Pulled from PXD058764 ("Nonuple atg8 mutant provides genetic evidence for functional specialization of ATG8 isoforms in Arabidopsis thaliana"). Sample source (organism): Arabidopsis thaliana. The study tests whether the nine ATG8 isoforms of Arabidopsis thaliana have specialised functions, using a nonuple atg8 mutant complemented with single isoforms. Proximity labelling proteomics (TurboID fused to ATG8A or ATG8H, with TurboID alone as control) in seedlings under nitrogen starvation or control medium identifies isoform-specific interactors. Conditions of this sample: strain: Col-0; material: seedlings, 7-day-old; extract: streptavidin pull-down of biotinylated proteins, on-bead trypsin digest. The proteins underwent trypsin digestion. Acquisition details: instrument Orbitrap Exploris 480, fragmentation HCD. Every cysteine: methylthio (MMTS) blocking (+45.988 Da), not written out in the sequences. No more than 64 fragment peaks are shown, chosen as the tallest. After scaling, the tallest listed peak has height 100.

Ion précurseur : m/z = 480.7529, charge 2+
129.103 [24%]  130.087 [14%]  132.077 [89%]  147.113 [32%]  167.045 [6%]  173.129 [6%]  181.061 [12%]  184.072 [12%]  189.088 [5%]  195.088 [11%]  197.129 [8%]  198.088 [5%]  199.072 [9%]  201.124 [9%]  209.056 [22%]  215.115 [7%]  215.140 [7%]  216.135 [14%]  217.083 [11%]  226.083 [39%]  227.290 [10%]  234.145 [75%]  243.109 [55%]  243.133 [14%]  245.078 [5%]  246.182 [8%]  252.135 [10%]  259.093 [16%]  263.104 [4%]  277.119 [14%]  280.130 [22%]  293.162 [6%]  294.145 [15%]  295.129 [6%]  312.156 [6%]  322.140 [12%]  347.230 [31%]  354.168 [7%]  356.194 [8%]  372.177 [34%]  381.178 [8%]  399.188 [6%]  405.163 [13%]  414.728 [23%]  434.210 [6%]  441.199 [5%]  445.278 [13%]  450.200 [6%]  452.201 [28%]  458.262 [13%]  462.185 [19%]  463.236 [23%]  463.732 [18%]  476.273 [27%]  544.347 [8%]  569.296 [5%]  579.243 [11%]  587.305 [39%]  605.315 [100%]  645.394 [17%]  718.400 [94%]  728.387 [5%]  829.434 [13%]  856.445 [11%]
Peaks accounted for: y1+ = 147.113, y2+ = 234.145, y3+ = 347.230, y4+ = 476.273, y5+ = 605.315, y6+ = 718.400, b2+ = 243.109, b3+ = 356.194, y1-H2O+ = 129.103, y1-NH3+ = 130.087, y2-H2O+ = 216.135, y4-H2O+ = 458.262, y5-H2O+ = 587.305, y7-NH3+ = 829.434, y7-H2O++ = 414.728, b2-NH3+ = 226.083, a2+ = 215.115, int(IS-CO) = 173.129, int(IS) = 201.124, int(IE-CO) = 215.140, int(IE) = 243.133, int(EE) = 259.093, int(IEE-H2O) = 354.168, int(IEE) = 372.177
Peptide: NQIEEISK, 0.99
Error: -1.2 ppm; Share of listed intensity explained: 58%; Backbone bonds with an ion: 6 of 7; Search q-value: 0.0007; From protein: Protein TIC 214 (TIC214, P56785); Location: 1025-1032; Precursor neutral mass: 959.491 Da; Residues the ladder does not order: N1-Q2